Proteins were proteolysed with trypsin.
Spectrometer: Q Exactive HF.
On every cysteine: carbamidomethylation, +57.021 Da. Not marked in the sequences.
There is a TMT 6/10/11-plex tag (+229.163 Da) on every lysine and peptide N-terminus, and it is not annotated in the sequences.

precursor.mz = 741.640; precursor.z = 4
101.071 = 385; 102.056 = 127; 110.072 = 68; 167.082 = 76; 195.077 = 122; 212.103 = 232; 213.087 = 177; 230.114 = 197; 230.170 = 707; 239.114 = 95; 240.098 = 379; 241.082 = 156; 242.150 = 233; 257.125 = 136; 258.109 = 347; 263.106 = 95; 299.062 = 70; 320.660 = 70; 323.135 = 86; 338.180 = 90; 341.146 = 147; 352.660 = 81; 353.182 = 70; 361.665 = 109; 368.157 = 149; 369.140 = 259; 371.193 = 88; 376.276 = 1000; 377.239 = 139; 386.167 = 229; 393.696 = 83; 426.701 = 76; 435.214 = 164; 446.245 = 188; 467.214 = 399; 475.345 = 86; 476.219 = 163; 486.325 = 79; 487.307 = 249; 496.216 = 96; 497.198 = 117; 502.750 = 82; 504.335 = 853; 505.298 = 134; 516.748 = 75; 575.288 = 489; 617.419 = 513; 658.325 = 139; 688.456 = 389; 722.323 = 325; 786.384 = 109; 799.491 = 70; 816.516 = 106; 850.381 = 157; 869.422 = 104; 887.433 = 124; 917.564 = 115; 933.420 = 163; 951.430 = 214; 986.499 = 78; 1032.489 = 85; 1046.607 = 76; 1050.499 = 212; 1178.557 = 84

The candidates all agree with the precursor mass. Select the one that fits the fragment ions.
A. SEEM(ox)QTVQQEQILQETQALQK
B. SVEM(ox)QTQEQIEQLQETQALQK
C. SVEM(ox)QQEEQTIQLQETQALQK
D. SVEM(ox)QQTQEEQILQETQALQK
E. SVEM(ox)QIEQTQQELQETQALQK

A, namely SEEM(ox)QTVQQEQILQETQALQK. The b and y ions that match come to 14 for A, 8 for B, 7 for C, 7 for D and 7 for E.

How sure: secure
Peak annotations: y1 at 376.276; y2 at 504.335; whole tag at 230.170; y3 at 617.419; b3 at 575.288; y4 at 688.456; immonium Q at 101.071; int QE-H2O at 240.098; int QE at 258.109; b4 at 722.323; y2-NH3 at 487.307; int QI at 242.150; int QT-H2O at 212.103; int QQE at 386.167; b6 at 951.430; b7 at 1050.499; int QT at 230.114; b2 at 446.245; int M(ox)QTV at 476.219; b6-H2O at 933.420; b5 at 850.381; int QQE-H2O at 368.157; b4-CH4SO at 658.325; int QQ at 257.125; immonium E at 102.056; b6-CH4SO at 887.433; y6 at 917.564; b5-CH4SO at 786.384; y5 at 816.516; int EQI at 371.193; b7-H2O at 1032.489; b8 at 1178.557; y2-H2O at 486.325; b7-CH4SO at 986.499; y7 at 1046.607; int EQI-H2O at 353.182; y5-NH3 at 799.491